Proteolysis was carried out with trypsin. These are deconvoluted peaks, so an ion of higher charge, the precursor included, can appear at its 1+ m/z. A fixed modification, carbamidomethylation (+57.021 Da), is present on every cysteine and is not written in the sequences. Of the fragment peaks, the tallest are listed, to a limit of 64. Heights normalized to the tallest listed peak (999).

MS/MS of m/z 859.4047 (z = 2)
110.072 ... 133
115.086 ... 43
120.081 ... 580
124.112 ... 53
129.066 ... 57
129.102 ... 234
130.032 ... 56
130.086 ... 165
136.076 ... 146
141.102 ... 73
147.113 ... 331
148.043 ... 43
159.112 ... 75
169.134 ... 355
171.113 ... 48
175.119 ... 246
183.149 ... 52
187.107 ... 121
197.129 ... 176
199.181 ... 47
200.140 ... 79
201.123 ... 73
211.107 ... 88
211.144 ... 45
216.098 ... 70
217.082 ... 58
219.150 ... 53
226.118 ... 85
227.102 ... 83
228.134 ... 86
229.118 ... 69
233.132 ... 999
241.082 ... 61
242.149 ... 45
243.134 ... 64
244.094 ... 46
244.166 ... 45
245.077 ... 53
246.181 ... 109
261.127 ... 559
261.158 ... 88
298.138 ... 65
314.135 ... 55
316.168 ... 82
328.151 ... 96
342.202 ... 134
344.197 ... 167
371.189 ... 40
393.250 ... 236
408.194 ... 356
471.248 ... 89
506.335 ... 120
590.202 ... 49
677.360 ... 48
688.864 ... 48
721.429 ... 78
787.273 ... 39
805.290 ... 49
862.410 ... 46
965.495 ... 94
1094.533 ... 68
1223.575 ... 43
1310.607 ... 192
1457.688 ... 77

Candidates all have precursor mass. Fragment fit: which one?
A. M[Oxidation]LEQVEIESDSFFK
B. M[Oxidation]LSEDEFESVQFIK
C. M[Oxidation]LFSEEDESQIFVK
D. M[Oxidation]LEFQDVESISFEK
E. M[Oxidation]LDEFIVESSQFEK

M[Oxidation]LFSEEDESQIFVK, choice C. Matched b and y ion counts: 3 for A, 4 for B, 12 for C, 3 for D and 3 for E.

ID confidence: 99%
Annotated peaks: y(1) (147.113), y(2) (246.181), y(3) (393.250), y(4) (506.335), y(6) (721.429), y(8) (965.495), y(9) (1094.533), y(10) (1223.575), y(11) (1310.607), y(12) (1457.688), b(2) (261.127), b(3) (408.194), y(1)-H2O (129.102), y(1)-NH3 (130.086), b(2)-CH4SO (197.129), b(3)-CH4SO (344.197), a(2) (233.132), int. SQ (216.098), int. SE (217.082), int. QI (242.149), int. ED (245.077), int. LF (261.158), F immonium (120.081)